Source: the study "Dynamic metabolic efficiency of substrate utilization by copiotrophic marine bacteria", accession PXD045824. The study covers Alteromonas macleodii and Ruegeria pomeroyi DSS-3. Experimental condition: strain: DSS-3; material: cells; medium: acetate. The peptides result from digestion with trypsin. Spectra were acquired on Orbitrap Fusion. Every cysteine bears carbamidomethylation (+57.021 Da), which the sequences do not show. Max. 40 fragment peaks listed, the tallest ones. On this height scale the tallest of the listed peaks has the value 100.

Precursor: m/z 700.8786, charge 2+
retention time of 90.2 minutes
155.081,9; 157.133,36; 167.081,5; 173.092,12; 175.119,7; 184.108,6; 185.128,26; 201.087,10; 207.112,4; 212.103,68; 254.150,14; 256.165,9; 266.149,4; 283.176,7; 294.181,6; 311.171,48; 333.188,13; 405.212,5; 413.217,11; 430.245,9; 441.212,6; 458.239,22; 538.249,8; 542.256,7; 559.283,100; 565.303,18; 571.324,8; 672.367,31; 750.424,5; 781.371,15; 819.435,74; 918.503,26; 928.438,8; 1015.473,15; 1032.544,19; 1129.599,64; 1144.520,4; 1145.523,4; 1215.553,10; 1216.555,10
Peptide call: ATVPNVFIPETGR
Confidence: very high, 99%
Modified residues: none
Elemental formula: C63H101N17O19
Calculated mass: 1399.7460 Da
Precursor mass error: -2.4 ppm
Explained intensity: 71%
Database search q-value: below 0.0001
From protein: Iron ABC transporter, ATP-binding protein, putative (SPO2689, Q5LQ07)
Residues whose order the peaks leave open: A1-T2, P9-E10, T11-G12
Assigned peaks:
| m/z | ion |
|---|---|
| 155.08 | b2-H2O |
| 173.09 | b2 |
| 175.12 | y1 |
| 184.11 | int(PN-CO) |
| 212.10 | int(PN) |
| 254.15 | b3-H2O |
| 311.17 | int(VPN) |
| 333.19 | y3 |
| 458.24 | int(PNVF) |
| 542.26 | y5-NH3 |
| 559.28 | y5 |
| 565.30 | y10^2+ |
| 571.32 | int(PNVFI) |
| 672.37 | y6 |
| 819.44 | y7 |
| 918.50 | y8 |
| 1032.54 | y9 |
| 1129.60 | y10 |
Probably mixed in: AIAESFGSVDEFK (2+), giving b2 185.13, b3 256.17, y2 294.18, y4 538.25, y7 781.37, y8 928.44, y9 1015.47, y10 1144.52, y11 1215.55